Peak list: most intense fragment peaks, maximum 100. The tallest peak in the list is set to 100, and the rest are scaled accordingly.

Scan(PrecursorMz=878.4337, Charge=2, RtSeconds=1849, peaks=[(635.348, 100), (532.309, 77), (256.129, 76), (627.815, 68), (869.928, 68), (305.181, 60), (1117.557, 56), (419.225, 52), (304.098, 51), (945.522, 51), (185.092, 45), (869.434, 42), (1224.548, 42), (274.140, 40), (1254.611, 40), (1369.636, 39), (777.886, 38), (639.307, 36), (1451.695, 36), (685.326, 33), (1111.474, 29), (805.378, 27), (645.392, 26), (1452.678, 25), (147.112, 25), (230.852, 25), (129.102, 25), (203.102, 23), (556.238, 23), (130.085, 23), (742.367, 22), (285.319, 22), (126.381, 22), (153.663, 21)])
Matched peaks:
147.112: y1 +K
305.181: y3 +GT
419.225: y4 +N
532.309: y5 +L
645.392: y6 +I
945.522: y8 +HY
1117.557: y10 +GD
1254.611: y11 +H
627.815: y11^2+
1369.636: y12 +D
685.326: y12^2+
203.102: b2 +TT
274.140: b3 +A
639.307: b6 +IDH
1111.474: b10
556.238: b10^2+
1224.548: b11 +I
1451.695: b13 +LN
805.378: b15^2+ +GT
129.102: y1-H2O
130.085: y1-NH3
185.092: b2-H2O
256.129: b3-H2O
869.434: p-H2O^2+
869.928: p-NH3^2+
First choice: TTAIDHGDHYILNGTK - 99%
Modifications: none
Theoretical neutral mass: 1754.8588 Da
Precursor mass error: -3.4 ppm
Explained intensity: 77%
Bond coverage: 11 of 15

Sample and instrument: This sample is of Maribacter sp. MAR_2009_72 origin. Recorded for this sample: strain: MAR_2009_72 (DSM 29384); material: cells; medium: HaHa_100V with 0.3 g/L casamino acids; treatment: galactose; dose: 2 g/L; time: harvest at OD600 0.25. Digestion protease: trypsin. Mass spectrometer: Q Exactive HF. Fragmentation method: HCD.